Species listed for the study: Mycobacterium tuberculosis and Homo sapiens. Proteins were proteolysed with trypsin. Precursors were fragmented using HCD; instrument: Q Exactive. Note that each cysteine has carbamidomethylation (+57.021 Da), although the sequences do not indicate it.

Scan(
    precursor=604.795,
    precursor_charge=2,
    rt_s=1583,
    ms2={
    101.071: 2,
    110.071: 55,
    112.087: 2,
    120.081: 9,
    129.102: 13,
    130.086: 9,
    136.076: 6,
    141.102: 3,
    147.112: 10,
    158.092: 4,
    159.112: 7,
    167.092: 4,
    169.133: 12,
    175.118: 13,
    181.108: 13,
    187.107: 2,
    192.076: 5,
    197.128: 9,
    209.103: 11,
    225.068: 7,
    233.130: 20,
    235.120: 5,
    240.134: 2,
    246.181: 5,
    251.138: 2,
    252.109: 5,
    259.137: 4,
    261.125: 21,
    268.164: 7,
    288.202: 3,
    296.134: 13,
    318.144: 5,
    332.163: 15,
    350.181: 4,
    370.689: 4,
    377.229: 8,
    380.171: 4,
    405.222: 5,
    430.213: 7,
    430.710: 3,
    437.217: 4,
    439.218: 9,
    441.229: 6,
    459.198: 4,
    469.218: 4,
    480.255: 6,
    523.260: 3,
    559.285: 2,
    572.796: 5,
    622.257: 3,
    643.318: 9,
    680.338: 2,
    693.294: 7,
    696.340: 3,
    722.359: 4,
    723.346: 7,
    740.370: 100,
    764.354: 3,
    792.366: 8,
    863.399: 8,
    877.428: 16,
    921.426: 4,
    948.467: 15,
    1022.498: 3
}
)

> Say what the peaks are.
740.370 [y6], 110.071 [immonium H], 261.125 [b2], 233.130 [a2], 877.428 [y7], 332.163 [b3], 948.467 [y8], 175.118 [y1], 181.108 [int AH-CO], 209.103 [int AH], 439.218 [y7 2+], 197.128 [b2-CH4SO], 120.081 [immonium F], 643.318 [y5], 723.346 [y6-NH3], 430.213 [y7-H2O 2+], 268.164 [b3-CH4SO], 136.076 [immonium Y], 480.255 [y4], 441.229 [a4], 318.144 [int PYG], 405.222 [y3-H2O], 235.120 [int HP], 572.796 [precursor-CH4SO 2+], 722.359 [y6-H2O], 469.218 [b4], 370.689 [y6 2+], 158.092 [y1-NH3], 259.137 [y2-NH3], 112.087 [immonium R-NH3]

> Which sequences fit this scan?
M(ox)LAHPYGFTR [99%]